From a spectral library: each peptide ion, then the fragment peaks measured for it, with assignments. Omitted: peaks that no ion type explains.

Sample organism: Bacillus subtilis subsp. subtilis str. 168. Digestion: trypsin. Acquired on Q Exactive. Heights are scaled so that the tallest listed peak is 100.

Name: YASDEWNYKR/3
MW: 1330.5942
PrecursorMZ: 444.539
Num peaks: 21
102.055 5 Imm-E
131.082 3 int. AS-CO
136.076 100 Imm-Y
159.077 3 int. AS
159.092 23 Imm-W
175.072 4 int. SD-CO
175.119 20 y1
203.067 7 int. SD
207.113 24 a2
235.108 6 b2
303.214 4 y2
332.110 3 int. SDE
383.706 3 y5++
466.279 5 y3
505.740 3 y7++
580.320 13 y4
584.779 4 y9++
766.403 13 y5
877.428 8 y6-H2O
895.445 10 y6
1097.496 7 y8
How sure: 0.99